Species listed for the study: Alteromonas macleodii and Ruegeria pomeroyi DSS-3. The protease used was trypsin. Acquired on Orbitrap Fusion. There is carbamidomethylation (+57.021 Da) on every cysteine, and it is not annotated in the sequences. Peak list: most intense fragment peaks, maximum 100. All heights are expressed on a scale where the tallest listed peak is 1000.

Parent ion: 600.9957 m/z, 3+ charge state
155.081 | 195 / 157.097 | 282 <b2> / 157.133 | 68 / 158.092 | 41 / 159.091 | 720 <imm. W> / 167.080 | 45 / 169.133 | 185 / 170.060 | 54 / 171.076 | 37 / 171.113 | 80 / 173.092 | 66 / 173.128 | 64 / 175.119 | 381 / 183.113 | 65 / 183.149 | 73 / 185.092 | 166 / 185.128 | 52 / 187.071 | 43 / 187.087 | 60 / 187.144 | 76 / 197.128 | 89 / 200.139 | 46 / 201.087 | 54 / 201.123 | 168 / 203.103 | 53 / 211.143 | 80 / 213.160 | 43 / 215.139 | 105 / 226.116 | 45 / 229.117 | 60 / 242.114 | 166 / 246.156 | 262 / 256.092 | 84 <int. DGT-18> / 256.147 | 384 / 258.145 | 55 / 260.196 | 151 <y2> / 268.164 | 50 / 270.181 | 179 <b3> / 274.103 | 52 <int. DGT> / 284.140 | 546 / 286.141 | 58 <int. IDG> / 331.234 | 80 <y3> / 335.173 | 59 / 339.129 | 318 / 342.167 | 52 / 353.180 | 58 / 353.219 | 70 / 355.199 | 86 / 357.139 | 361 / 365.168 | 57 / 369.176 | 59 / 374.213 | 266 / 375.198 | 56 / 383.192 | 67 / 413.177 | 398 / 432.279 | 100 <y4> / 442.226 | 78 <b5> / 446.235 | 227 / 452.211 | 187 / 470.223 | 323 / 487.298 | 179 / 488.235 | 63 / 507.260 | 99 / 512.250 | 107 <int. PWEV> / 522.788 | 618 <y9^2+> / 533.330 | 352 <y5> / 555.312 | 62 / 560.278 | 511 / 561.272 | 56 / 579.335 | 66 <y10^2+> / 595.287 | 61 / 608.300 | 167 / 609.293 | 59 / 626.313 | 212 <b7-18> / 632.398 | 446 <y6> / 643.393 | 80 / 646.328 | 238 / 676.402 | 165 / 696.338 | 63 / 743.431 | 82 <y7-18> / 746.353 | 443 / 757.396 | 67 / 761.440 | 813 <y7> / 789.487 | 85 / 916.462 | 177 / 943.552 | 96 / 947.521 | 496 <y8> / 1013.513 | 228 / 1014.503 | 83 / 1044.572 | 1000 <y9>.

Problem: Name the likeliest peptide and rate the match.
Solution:
1. GVIDGTTIPWEVTTALK	99%
Likely also present: LPLPPGTLPGLWNAEAR, charge 3, m/z 601.34; its peaks: y1 175.119, b2 211.143, y2 246.156, y3 375.198, y4 446.235, y5 560.278, b7 676.402, y6 746.353, b8 789.487, y8 916.462, y9 1013.513